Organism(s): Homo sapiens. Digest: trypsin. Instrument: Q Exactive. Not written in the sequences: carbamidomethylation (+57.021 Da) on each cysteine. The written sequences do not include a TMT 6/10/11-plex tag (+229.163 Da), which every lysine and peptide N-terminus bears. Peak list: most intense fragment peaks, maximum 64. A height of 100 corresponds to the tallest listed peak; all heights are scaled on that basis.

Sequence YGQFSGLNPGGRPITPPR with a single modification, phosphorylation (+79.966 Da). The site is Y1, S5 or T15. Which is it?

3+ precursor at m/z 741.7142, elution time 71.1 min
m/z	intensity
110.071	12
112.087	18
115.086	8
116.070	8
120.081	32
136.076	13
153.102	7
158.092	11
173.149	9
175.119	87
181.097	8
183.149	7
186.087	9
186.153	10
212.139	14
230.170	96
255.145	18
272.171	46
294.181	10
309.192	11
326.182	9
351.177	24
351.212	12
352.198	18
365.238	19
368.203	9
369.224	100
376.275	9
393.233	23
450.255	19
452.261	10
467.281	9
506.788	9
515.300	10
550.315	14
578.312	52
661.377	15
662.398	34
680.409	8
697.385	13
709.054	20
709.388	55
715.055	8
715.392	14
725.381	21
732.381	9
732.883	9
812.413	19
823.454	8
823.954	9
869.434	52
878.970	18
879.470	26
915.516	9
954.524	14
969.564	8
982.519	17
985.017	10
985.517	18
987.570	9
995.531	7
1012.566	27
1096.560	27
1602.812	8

Localization to T15 is in line with b5 at 812.413, b6 at 869.434 and b8 at 1096.560; localization to S5 is not. Agreement with b3 at 578.312, b6 at 869.434 and b8 at 1096.560 is found for T15 but not for Y1. Site: T15. Peptide: YGQFSGLNPGGRPIT[Phospho]PPR.

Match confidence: 0.99
Fragment assignments: 112.087 is imm(R-NH3) | 120.081 is imm(F) | 136.076 is imm(Y) | 158.092 is y1-NH3 | 175.119 is y1 | 186.087 is int. GQ | 230.170 is intact tag | 255.145 is y2-NH3 | 272.171 is y2 | 351.212 is y3-H2O | 352.198 is y3-NH3 | 365.238 is a1 | 368.203 is int. PGGR | 369.224 is y3 | 393.233 is b1 | 450.255 is b2 | 452.261 is y4-H3PO4 | 515.300 is y10-H3PO4++ | 550.315 is a3 | 578.312 is b3 | 662.398 is y6-H3PO4 | 697.385 is a4 | 709.054 is precursor-H3PO4+++ | 725.381 is b4 | 732.381 is b12++ | 732.883 is b12++ M+1 | 812.413 is b5 | 869.434 is b6 | 878.970 is b15-H3PO4++ | 879.470 is b15-H3PO4++ M+1 | 954.524 is a7 | 982.519 is b7 | 1096.560 is b8